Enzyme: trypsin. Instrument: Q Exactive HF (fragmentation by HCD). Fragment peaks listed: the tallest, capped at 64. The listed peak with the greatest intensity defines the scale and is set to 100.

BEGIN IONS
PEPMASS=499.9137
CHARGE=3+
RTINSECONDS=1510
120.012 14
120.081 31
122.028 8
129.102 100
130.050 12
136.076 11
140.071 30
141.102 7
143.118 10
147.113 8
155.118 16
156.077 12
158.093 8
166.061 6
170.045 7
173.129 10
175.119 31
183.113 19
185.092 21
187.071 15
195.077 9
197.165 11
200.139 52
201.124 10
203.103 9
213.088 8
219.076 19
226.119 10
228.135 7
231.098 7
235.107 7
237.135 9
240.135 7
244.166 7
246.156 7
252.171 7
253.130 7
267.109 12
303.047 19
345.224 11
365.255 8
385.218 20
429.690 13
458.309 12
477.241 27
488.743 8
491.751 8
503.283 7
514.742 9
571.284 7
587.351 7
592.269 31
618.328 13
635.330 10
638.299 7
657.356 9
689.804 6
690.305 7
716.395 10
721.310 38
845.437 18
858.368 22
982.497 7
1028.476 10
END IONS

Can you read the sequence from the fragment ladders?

The neutral mass is 1496.719 Da for the 3+ precursor at m/z 499.9137.

y-ion ladder, read starting at the C-terminus, from H2O plus a proton (19.018):
y1 175.119: +156.101 = R
y2 246.156: +71.037 = A
y3 345.224: +99.068 = V
y4 458.309: +113.085 = L/I
y5 587.351: +129.042 = E
y6 716.395: +129.044 = E
y7 845.437: +129.042 = E
y8 982.497: +137.060 = H
Last y ion to MH+: 515.23 = residues not identified by this step

Result: (515.23 Da)HEEELVAR, incomplete where a mass is shown. L is written for L/I.

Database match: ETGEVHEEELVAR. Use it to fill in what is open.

515.23 Da is ETGEV, whose residues add up to 515.223.
The peptide's calculated mass is 1496.711 Da.

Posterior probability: 99%
Assignments: 158.093 y1-NH3, 175.119 y1, 203.103 a2, 213.088 b2-H2O, 231.098 b2, 246.156 y2, 345.224 y3, 458.309 y4, 491.751 y8 2+, 587.351 y5, 716.395 y6, 845.437 y7, 982.497 y8